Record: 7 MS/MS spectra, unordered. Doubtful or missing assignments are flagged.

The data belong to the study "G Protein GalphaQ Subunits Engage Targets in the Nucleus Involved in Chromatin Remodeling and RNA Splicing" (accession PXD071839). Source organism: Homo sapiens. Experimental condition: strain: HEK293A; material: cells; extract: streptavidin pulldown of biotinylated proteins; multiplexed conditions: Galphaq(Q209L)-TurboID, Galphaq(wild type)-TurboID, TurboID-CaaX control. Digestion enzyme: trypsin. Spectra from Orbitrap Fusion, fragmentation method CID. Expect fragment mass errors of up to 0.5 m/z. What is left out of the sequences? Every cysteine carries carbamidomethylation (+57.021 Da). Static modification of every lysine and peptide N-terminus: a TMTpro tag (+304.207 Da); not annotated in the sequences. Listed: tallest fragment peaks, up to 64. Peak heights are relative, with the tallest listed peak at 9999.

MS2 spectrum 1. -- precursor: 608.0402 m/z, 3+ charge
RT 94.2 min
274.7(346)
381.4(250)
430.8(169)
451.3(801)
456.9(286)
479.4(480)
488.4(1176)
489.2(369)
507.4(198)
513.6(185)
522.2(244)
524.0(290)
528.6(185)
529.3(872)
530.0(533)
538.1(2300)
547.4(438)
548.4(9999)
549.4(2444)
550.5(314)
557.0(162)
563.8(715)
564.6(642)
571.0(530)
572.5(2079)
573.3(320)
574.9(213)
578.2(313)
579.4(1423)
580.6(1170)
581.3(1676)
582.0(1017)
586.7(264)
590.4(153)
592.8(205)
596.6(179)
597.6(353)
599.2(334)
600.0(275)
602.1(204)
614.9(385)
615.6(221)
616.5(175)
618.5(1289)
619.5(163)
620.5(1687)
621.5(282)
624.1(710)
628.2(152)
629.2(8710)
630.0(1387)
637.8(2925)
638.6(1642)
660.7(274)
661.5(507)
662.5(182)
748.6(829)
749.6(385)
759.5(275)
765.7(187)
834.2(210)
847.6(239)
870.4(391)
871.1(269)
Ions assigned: 451.3 [y1], 488.4 [y6(2+)], 547.4 [y2-NH3], 572.5 [b9-H2O(2+)], 581.3 [b9(2+)], 661.5 [y3], 662.5 [y3 M+1], 847.6 [b6]
First choice: ASASLLDAQPLK
Est. probability: 35%
Other possibilities: SASLVVPSDIPK as its M+1 isotope [25%]
The evidence is split between these peptides.

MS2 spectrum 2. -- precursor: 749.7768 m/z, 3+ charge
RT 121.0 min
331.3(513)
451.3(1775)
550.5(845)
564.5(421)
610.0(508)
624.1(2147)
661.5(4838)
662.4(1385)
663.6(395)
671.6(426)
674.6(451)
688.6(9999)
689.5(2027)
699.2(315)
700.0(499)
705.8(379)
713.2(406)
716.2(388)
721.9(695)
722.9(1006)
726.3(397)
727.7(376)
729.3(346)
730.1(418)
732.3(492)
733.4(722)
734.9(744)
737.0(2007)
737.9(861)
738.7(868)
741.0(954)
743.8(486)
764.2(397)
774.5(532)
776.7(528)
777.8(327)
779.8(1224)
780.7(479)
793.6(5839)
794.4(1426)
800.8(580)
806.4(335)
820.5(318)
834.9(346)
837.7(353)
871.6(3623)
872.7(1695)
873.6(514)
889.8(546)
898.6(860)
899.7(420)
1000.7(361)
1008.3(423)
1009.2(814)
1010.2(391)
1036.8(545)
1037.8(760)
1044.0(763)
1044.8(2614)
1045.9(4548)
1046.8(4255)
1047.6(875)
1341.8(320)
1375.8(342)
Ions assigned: 331.3 [y3(2+)], 451.3 [y1], 550.5 [b4(2+)], 564.5 [y2], 624.1 [b5(2+)], 661.5 [y3], 662.4 [y3 M+1], 688.6 [b6(2+)], 737.0 [b7(2+)], 774.5 [y4], 793.6 [b8(2+)], 871.6 [y5], 872.7 [y5 M+1], 898.6 [b10(2+)], 1000.7 [y6], 1375.8 [b6]
First choice: KACMFEPLPIK as its M+1 isotope
Est. probability: 99%
Other possibilities: none
Explained intensity: 49%; Order not shown by the fragments: K1-M4

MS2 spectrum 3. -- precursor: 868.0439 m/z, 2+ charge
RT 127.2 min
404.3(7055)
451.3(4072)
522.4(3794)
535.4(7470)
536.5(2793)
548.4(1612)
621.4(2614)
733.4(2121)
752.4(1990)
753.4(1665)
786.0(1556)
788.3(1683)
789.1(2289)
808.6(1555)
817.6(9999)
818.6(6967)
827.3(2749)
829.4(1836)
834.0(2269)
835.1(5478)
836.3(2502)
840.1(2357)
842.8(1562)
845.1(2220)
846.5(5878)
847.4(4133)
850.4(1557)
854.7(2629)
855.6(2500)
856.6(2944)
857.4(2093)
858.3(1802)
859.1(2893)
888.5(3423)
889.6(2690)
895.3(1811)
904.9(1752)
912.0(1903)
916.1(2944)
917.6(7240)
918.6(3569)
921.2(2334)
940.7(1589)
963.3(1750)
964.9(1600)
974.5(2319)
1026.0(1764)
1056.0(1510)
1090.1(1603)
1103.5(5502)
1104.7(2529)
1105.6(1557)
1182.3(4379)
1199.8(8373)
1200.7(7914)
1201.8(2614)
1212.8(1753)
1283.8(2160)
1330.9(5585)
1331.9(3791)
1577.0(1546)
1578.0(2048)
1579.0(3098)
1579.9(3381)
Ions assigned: 404.3 [b1], 451.3 [y1], 522.4 [y2], 535.4 [b2], 536.5 [b2 M+1], 621.4 [y3], 733.4 [b4], 817.6 [y5], 846.5 [b5], 847.4 [b5 M+1], 888.5 [y6], 917.6 [b6], 918.6 [b6 M+1], 1199.8 [y9], 1200.7 [y9 M+1], 1212.8 [b9], 1283.8 [b10], 1330.9 [y10], 1331.9 [y10 M+1]
First choice: VMPTLAPVVAK as its M+1 isotope
Est. probability: 99%
Other possibilities: none
Explained intensity: 46%; Order not shown by the fragments: P3-T4, P7-V8

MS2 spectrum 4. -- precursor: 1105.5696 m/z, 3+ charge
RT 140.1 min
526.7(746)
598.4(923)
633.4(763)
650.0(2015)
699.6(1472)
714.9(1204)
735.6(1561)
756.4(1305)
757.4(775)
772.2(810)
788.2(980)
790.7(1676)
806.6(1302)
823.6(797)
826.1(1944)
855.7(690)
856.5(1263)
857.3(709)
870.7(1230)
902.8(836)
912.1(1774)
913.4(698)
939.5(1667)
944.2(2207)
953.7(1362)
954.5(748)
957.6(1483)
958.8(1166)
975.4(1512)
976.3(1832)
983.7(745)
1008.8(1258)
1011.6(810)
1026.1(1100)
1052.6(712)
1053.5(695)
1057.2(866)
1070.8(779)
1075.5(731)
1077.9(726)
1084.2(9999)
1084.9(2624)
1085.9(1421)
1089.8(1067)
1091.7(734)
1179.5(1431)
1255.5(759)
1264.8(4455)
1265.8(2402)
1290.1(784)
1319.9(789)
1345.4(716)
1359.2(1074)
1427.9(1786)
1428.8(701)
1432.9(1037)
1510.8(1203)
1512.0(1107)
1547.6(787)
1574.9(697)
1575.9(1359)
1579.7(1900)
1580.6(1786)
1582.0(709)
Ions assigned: 598.4 [y2], 650.0 [b9(2+)], 699.6 [b10(2+)], 735.6 [y3], 788.2 [y10(2+)], 790.7 [b12-H2O(2+)], 806.6 [y4], 823.6 [y11(2+)], 826.1 [b13-H2O(2+)], 856.5 [b5], 857.3 [b5 M+1], 870.7 [b14(2+)], 902.8 [y13(2+)], 939.5 [b6-H2O or y22(3+)], 944.2 [b15(2+)], 953.7 [y5], 954.5 [y5 M+1], 957.6 [b6], 1008.8 [y15(2+)], 1052.6 [y6], 1057.2 [y16-H2O(2+)], 1179.5 [y18(2+)], 1264.8 [y8], 1265.8 [y8 M+1], 1290.1 [b21(2+)], 1427.9 [y9], 1428.8 [y9 M+1], 1510.8 [b11], 1512.0 [b11 M+1], 1574.9 [y10]
First choice: HGEEVTPEDVLSAAM(ox)YPDVFAHFK as its M+1 isotope
Est. probability: 99%
Other possibilities: none
Explained intensity: 48%; Order not shown by the fragments: H1-V5, P7-D9, S12-A13, P17-D18, F23-K24

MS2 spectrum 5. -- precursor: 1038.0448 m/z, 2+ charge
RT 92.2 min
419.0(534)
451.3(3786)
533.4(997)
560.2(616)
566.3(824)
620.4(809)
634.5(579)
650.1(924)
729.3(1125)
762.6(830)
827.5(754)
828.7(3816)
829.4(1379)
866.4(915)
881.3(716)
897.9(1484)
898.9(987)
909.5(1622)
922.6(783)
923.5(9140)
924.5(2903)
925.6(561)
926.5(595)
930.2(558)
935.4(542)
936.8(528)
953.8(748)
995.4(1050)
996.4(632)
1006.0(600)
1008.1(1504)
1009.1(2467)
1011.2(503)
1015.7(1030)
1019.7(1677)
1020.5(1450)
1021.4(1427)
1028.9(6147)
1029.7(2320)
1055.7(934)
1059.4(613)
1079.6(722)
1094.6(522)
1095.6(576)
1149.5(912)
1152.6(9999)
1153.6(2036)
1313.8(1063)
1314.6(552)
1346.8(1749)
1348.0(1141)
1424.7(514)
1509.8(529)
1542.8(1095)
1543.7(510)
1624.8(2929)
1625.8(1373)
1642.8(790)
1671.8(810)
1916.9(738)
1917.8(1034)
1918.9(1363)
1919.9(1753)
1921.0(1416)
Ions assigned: 451.3 [y1], 533.4 [b2], 566.3 [y2], 634.5 [b3], 762.6 [b4], 827.5 [y11-H2O(2+)], 866.4 [y4], 909.5 [b5], 923.5 [y5], 924.5 [y5 M+1], 1019.7 [b6-H2O], 1028.9 [prec-H2O(2+)], 1149.5 [y7-NH3], 1152.6 [b7], 1153.6 [b7 M+1], 1313.8 [y8], 1314.6 [y8 M+1], 1346.8 [b9], 1348.0 [b9 M+1], 1424.7 [y9-NH3], 1509.8 [b10], 1542.8 [y10], 1543.7 [y10 M+1], 1624.8 [b11], 1625.8 [b11 M+1], 1671.8 [y11]
First choice: VETQFQN(deam)GHYDK
Est. probability: 99%
Other possibilities: none
Explained intensity: 58%; Order not shown by the fragments: Q6-N7

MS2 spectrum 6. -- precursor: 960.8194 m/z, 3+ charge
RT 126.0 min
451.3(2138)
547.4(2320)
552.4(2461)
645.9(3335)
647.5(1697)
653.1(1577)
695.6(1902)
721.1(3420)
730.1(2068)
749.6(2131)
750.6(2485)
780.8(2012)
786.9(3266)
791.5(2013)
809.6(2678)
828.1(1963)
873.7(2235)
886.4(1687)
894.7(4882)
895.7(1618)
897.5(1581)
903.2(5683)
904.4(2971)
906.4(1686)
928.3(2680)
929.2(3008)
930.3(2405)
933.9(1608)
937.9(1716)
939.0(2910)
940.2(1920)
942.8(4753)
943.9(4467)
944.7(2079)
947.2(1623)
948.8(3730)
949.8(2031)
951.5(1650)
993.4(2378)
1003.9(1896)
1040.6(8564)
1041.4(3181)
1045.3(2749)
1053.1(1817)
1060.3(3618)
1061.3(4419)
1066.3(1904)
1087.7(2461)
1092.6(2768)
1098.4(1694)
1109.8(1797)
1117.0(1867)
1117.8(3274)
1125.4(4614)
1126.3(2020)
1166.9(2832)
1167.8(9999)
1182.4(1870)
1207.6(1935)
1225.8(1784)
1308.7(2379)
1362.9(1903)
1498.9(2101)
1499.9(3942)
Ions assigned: 721.1 [b11-H2O(2+)], 730.1 [b11(2+)], 749.6 [b5], 786.9 [b12(2+)], 791.5 [y6], 828.1 [b13-H2O(2+) or y14(2+)], 894.7 [b14(2+)], 906.4 [y7], 993.4 [y8], 1045.3 [b17(2+)], 1066.3 [y18(2+)], 1087.7 [b8], 1092.6 [y9], 1117.0 [y19(2+)], 1207.6 [y10], 1308.7 [y11]
First choice: GAQSTPIQHSFLTDVSDVQEMER as its M+1 isotope
Est. probability: 95%
Other possibilities: none
Explained intensity: 23%; Order not shown by the fragments: G1-S4, P6-Q8, H9-F11, V18-R23

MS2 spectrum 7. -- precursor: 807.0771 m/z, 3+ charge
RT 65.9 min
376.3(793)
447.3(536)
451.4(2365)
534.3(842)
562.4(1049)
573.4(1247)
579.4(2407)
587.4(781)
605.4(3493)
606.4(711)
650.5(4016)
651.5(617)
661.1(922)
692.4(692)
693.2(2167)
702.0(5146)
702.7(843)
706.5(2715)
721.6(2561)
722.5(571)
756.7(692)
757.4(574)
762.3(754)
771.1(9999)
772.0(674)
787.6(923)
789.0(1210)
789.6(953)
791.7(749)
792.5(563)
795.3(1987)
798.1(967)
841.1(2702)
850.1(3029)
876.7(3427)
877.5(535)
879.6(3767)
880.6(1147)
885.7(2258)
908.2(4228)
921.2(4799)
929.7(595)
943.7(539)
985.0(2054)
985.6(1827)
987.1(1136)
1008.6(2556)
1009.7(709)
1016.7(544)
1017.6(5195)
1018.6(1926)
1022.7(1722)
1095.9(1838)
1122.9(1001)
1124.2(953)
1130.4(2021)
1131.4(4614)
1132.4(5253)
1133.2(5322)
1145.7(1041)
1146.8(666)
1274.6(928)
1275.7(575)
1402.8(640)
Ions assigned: 376.3 [b1], 447.3 [b2], 451.4 [y1], 534.3 [b3], 562.4 [y2-NH3], 573.4 [y8(2+) or y14(3+)], 579.4 [y2], 587.4 [b4-H2O], 605.4 [b4], 606.4 [b4 M+1], 650.5 [y3], 651.5 [y3 M+1], 702.0 [y10(2+)], 706.5 [b12(2+)], 721.6 [y4], 722.5 [y4 M+1], 771.1 [b13(2+)], 787.6 [y12(2+)], 841.1 [b15-H2O(2+)], 850.1 [b15(2+)], 876.7 [b16-H2O(2+)], 879.6 [y6], 880.6 [y6 M+1], 885.7 [b16(2+)], 908.2 [y15(2+)], 921.2 [b17(2+)], 943.7 [y16(2+)], 985.0 [b18(2+)], 987.1 [y17(2+)], 1008.6 [y7], 1009.7 [y7 M+1], 1017.6 [b9], 1018.6 [b9 M+1], 1022.7 [y18(2+)], 1145.7 [y8], 1146.8 [y8 M+1], 1274.6 [b11], 1275.7 [b11 M+1], 1402.8 [y10]
First choice: AASAPGSGNPCHEASAAQK
Est. probability: 99%
Other possibilities: none
Explained intensity: 69%; Termini: one end was not made by the enzyme; Order not shown by the fragments: P5-S7, G8-N9, P10-C11, A14-S15